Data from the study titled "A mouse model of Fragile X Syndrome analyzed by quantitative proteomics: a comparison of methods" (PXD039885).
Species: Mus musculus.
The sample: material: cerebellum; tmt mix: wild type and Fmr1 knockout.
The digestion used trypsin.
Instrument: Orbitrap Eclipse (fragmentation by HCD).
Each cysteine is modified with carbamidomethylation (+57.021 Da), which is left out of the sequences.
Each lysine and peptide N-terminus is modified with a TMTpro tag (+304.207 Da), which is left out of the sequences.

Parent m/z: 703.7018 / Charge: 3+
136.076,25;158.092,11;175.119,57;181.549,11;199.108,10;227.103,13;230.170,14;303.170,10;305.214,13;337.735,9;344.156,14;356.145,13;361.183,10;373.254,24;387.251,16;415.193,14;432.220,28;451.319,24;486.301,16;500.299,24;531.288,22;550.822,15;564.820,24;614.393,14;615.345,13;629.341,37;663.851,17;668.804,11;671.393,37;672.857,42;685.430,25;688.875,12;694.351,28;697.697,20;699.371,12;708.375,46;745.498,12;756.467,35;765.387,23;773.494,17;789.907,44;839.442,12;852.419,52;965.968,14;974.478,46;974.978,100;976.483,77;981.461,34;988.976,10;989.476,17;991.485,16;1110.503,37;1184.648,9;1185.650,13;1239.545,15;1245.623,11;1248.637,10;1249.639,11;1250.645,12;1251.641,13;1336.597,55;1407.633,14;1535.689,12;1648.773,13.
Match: RLGAAPEEESAYVAGER
Certainty: 99%
Calculated monoisotopic mass: 2108.0823 Da
Mass error: +0.6 ppm
Matched intensity: 63%
Backbone bonds with an ion: 14 of 16
Protein match: NSFL1 cofactor p47 (Nsfl1c, Q9CZ44)
Residues: 156-172
Measured neutral mass: 2108.084 Da
Peptide ends: one end was not made by the enzyme
Order not shown by the fragments: G3-A4, G15-E16
Annotated peaks: 175.119 [y1], 361.183 [y3], 432.220 [y4], 531.288 [y5], 694.351 [y6], 765.387 [y7], 852.419 [y8], 981.461 [y9], 1110.503 [y10], 1239.545 [y11], 1336.597 [y12], 668.804 [y12++], 1407.633 [y13], 1535.689 [y15], 1648.773 [y16], 773.494 [b5], 387.251 [b5++], 500.299 [b7++], 564.820 [b8++], 629.341 [b9++], 672.857 [b10++], 708.375 [b11++], 789.907 [b12++], 839.442 [b13++], 158.092 [y1-NH3], 344.156 [y3-NH3], 415.193 [y4-NH3], 614.393 [b3-NH3], 685.430 [b4-NH3], 756.467 [b5-NH3], 663.851 [b10-H2O++], 699.371 [b11-H2O++], 745.498 [a5], 697.697 [precursor-H2O+++], 199.108 [internal-PE-CO], 227.103 [internal-PE], 356.145 [internal-PEE], 136.076 [Imm-Y], 305.214 [tag ion]